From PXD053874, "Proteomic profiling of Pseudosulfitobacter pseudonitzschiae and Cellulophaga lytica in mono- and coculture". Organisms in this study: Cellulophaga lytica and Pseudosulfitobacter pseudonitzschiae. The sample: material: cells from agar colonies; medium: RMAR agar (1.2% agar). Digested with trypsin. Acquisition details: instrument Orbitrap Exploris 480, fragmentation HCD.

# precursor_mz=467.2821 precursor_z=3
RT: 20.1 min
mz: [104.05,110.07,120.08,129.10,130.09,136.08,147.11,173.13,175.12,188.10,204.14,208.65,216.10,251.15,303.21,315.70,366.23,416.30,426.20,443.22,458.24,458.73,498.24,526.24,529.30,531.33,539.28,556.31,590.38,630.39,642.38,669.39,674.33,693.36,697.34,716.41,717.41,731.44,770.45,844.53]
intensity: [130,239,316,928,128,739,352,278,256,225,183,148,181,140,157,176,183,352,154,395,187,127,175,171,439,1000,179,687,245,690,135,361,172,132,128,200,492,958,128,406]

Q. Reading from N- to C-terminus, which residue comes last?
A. Arginine (R).

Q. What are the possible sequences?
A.
1. KENAILTVDIKR (99%)

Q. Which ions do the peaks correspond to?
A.
y1	175.12
y3++	208.65
y2	303.21
y5++	315.70
y6++	366.23
y3	416.30
b4-NH3	426.20
b4	443.22
y4	531.33
b5-NH3	539.28
b5	556.31
y5	630.39
b6	669.39
y6	731.44
b7	770.45
y7	844.53

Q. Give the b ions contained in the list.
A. b4, b5, b6 and b7.

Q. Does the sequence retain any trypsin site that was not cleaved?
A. The number of missed sites is 2: after K1 and K11.